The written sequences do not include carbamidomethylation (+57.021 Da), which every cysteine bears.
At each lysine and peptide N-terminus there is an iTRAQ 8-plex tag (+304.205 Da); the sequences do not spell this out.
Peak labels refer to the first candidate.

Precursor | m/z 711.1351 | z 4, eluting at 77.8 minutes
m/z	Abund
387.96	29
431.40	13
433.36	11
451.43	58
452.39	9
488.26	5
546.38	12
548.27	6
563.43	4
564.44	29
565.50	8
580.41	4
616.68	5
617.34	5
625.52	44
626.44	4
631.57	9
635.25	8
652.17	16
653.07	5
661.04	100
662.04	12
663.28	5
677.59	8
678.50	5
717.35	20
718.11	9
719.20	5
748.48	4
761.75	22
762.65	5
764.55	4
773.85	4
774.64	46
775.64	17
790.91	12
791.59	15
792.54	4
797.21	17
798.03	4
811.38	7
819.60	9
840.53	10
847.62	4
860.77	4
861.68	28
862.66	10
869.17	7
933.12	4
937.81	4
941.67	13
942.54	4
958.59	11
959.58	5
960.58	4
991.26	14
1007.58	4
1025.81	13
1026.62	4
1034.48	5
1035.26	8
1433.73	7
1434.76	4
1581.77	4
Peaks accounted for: 451.43 (y1) | 564.44 (y2) | 677.59 (y3) | 774.64 (y4) | 387.96 (y4++) | 861.68 (y5) | 431.40 (y5++) | 631.57 (y9++) | 761.75 (y11++) | 797.21 (y12++) | 433.36 (b1) | 546.38 (b2) | 764.55 (b3) | 1007.58 (b5) | 625.52 (b7++) | 661.04 (b8++) | 1433.73 (b9) | 717.35 (b9++) | 790.91 (b10++) | 819.60 (b11++) | 941.67 (b13++) | 991.26 (b14++) | 1034.48 (b15++) | 1025.81 (b15-H2O++) | 452.39 (y1 isotope) | 565.50 (y2 isotope) | 678.50 (y3 isotope) | 775.64 (y4 isotope) | 862.66 (y5 isotope) | 1434.76 (b9 isotope)
Suggested sequence: QIW[+31.9898]QDNQALFGDEVSPLLK, high
PTMs: dioxidation on W3; Elemental formula: C114[13C]14H201N31[15N]2O39; Precursor mass error: -2.0 ppm; Explained intensity: 73%

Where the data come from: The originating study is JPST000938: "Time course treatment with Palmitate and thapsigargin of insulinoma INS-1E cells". Source organism: Rattus rattus. Proteins were subjected to digestion with trypsin. Note that the data were acquired on LTQ Orbitrap Velos with CID fragmentation. The fragment scans are low resolution (about ±0.5 m/z).